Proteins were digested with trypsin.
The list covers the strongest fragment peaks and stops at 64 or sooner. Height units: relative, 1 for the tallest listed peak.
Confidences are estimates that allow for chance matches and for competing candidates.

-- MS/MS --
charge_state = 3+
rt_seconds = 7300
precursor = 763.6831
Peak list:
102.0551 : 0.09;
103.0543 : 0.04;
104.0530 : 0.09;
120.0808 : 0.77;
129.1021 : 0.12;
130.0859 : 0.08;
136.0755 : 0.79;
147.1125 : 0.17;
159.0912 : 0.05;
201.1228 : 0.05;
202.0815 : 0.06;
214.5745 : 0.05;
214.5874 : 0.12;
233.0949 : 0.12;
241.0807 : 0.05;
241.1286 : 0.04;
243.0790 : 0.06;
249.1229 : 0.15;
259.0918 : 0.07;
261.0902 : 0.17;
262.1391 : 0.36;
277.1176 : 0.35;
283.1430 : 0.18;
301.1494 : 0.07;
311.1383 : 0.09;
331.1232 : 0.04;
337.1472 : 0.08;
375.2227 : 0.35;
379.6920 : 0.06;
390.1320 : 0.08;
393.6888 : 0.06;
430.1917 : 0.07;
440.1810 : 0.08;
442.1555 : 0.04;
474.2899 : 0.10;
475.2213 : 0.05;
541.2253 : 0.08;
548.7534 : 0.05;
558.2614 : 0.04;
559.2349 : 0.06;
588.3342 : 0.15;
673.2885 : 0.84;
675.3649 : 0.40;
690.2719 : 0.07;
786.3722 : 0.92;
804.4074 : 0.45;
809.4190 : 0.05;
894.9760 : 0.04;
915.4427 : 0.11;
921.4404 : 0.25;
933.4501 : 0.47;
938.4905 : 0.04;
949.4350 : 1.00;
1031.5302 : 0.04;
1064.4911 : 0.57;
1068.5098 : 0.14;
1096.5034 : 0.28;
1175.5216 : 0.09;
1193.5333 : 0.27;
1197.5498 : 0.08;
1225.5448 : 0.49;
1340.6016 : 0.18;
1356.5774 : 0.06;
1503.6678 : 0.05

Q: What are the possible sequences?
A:
#1 TREGNDLYFEMEESNVLDK, probability 0.99

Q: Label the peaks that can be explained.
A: 102.0551: imm E | 104.0530: imm M | 120.0808: imm F | 129.1021: y1-H2O | 130.0859: y1-NH3 | 136.0755: imm Y | 147.1125: y1 | 202.0815: int. SN | 233.0949: int. EM-CO | 241.0807: int. EE-H2O | 241.1286: b2-NH3 | 243.0790: int. EM-H2O | 249.1229: int. FE-CO | 259.0918: int. EE | 261.0902: int. EM | 262.1391: y2 | 277.1176: int. FE | 283.1430: int. YF-CO | 301.1494: int. SNV | 311.1383: int. YF | 331.1232: int. ESN | 337.1472: b6²⁺ | 375.2227: y3 | 390.1320: int. EME | 393.6888: b7²⁺ | 430.1917: int. ESNV | 440.1810: int. YFE | 474.2899: y4 | 475.2213: b8²⁺ | 548.7534: b9²⁺ | 558.2614: b5 | 588.3342: y5 | 673.2885: b6 | 675.3649: y6 | 786.3722: b7 | 804.4074: y7 | 915.4427: y8-H2O | 921.4404: a8 | 933.4501: y8 | 949.4350: b8 | 1064.4911: y9 | 1068.5098: a9 | 1096.5034: b9 | 1175.5216: y10-H2O | 1193.5333: y10 | 1197.5498: a10 | 1225.5448: b10 | 1340.6016: y11 | 1356.5774: b11 | 1503.6678: y12